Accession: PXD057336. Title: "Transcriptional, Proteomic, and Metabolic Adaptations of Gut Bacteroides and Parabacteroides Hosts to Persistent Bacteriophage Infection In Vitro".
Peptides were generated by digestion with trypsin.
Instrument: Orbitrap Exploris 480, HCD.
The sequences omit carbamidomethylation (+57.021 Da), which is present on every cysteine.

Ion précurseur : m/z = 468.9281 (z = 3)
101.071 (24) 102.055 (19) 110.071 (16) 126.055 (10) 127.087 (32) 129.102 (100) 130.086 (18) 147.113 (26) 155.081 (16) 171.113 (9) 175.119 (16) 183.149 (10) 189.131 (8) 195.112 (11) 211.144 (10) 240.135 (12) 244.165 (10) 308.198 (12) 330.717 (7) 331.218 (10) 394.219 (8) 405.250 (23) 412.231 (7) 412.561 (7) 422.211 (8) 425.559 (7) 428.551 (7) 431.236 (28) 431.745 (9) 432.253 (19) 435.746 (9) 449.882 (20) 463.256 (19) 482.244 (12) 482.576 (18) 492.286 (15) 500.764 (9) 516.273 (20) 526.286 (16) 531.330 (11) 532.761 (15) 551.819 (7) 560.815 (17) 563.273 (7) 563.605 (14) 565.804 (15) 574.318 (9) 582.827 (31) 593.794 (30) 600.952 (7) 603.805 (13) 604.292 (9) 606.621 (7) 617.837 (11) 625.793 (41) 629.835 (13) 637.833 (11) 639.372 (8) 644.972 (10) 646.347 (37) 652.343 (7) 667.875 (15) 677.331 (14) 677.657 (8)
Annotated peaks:
101.071 Imm-Q
102.055 Imm-E
110.071 Imm-H
129.102 y1-H2O
130.086 y1-NH3
147.113 y1
171.113 b2
394.219 b7-H2O++
422.211 b4
431.236 y11+++
435.746 y7++
463.256 precursor-NH3+++
492.286 y8++
516.273 b9++
560.815 y9++
565.804 b10++
617.837 y10++
629.835 b11++
637.833 y11-NH3++
646.347 y11++
Assignment: LGNHINRPEVQK
Match confidence: 0.99
Precursor mass error: -0.6 ppm
Bond coverage: 8 of 11
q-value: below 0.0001
Observed mass: 1403.762 Da
Residues the ladder does not order: N6-E9